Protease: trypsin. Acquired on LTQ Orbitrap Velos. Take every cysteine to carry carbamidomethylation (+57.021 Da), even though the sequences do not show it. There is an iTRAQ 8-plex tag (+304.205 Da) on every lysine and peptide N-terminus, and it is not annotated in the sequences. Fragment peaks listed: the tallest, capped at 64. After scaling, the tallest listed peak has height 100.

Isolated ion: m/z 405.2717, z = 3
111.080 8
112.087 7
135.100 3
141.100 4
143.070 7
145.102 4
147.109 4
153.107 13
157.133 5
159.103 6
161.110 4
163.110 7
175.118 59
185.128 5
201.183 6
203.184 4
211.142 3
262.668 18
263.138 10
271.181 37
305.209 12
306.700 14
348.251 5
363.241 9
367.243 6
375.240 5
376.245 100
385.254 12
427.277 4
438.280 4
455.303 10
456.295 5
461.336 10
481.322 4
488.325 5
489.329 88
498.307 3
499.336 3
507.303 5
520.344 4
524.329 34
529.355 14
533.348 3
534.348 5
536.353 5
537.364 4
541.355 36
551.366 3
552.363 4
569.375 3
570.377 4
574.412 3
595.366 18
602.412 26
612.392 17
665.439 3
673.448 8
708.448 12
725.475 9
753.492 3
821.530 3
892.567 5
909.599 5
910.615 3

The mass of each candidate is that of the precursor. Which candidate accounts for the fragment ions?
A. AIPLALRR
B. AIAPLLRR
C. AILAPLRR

It's C: AILAPLRR. Counting the matched b and y ions gives 6 for A, 6 for B and 12 for C.

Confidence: very strong
Fragment matches:
mz,ion
175.118,y1
541.355,y4
271.181,y4^2
612.392,y5
306.700,y5^2
725.475,y6
363.241,y6^2
376.245,b1
489.329,b2
602.412,b3
673.448,b4
520.344,b7^2
427.277,y3-NH3
524.329,y4-NH3
262.668,y4-NH3^2
595.366,y5-NH3
708.448,y6-NH3
821.530,y7-NH3
348.251,a1
461.336,a2
574.412,a3
157.133,internal LA-CO
185.128,internal LA
211.142,internal PL
367.243,internal PLR
438.280,internal APLR
112.087,Imm-R-NH3
305.209,cleaved tag